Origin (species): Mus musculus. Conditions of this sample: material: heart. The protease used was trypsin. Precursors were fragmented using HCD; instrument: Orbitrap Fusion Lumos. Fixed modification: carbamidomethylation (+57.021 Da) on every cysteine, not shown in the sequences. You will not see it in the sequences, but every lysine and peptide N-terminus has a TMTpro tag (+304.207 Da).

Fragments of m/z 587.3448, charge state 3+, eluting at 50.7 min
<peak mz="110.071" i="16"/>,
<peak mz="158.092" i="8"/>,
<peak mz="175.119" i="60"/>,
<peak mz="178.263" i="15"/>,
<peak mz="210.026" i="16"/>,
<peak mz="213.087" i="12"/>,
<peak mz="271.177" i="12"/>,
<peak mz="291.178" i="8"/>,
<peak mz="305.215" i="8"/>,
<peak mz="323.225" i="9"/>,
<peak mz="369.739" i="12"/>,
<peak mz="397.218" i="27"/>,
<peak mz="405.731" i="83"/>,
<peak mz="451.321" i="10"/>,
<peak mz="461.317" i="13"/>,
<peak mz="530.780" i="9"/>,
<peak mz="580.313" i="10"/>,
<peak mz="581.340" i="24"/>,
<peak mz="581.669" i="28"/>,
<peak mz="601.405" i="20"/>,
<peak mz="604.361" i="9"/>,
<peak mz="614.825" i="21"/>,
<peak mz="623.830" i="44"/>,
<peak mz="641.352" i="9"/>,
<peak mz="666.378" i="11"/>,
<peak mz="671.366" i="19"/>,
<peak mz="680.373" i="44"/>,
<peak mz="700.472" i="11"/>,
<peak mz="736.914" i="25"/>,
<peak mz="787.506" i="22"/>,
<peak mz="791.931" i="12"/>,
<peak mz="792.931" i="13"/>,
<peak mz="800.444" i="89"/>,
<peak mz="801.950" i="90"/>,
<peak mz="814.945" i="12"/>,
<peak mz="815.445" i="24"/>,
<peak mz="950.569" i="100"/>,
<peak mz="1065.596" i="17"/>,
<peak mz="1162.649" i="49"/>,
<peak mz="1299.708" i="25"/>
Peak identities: 175.119 -> y1 +R | 601.405 -> y5 | 700.472 -> y6 +V | 787.506 -> y7 +S | 950.569 -> y8 +Y | 1065.596 -> y9 +D | 1162.649 -> y10 +P | 1299.708 -> y11 +H | 461.317 -> b1 +R | 405.731 -> b4^2 +HPD | 530.780 -> b6^2 +YS | 580.313 -> b7^2 +V | 623.830 -> b8^2 +S | 680.373 -> b9^2 +L | 736.914 -> b10^2 +L | 158.092 -> y1-NH3 | 271.177 -> y2-NH3 | 641.352 -> y11-H2O^2 | 291.178 -> b2-NH3^2 | 397.218 -> b4-NH3^2 | 614.825 -> b8-H2O^2 | 671.366 -> b9-H2O^2 | 581.340 -> precursor-H2O^3 | 581.669 -> precursor-NH3^3 | 213.087 -> PD internal | 110.071 -> immonium H | 305.215 -> intact tag
Candidates:
1. RHPDYSVSLLLR	0.99
PTMs: only the fixed ones
Molecular formula: C73[13C]7H131N21[15N]2O21
Calculated mass: 1759.0065 Da
Mass error: +3.4 ppm
Matched intensity: 69%
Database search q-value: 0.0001
Species: Mus musculus
Measured neutral mass: 1759.013 Da